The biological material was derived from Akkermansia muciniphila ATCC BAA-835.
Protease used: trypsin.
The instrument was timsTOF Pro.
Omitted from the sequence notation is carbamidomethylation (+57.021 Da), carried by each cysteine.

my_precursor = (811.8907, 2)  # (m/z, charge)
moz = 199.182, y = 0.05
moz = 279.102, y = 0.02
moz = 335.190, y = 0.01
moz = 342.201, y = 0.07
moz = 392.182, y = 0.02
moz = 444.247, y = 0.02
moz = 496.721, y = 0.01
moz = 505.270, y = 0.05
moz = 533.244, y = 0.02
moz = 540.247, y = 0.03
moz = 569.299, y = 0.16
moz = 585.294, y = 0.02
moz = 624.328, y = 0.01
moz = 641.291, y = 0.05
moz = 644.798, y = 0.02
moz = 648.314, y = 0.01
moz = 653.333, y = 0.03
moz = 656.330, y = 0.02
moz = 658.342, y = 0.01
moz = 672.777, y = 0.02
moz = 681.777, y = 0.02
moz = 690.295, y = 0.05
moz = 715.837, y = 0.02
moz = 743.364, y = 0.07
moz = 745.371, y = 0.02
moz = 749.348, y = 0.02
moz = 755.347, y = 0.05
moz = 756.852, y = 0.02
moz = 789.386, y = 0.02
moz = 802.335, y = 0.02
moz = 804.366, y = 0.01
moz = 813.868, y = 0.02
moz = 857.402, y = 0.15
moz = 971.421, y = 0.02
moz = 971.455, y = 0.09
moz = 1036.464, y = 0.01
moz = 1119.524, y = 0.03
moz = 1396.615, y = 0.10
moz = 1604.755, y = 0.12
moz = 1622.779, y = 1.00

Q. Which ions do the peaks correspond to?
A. y3 +STK 335.190 | y5 +PH 569.299 | y6 +S 656.330 | y7 +S 743.364 | y8 +N 857.402 | y9 +N 971.455 | y11 2+ +YF 641.291 | y12 +D 1396.615 | y13 2+ +I 755.347 | b3 +LID 342.201 | b4 +Y 505.270 | b11 2+ 644.798 | y12-NH3 2+ 690.295 | b6-NH3 749.348 | b9-H2O 1036.464 | a2 199.182 | p 1622.779 | int. IDY 392.182

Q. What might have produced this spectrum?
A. LIDYFNNSSPHSTK (99%)

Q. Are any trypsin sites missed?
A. None.

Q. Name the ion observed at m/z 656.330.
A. The ion y6 gives the peak at m/z 656.330; it corresponds to the last 6 residues (SPHSTK), charge 1+.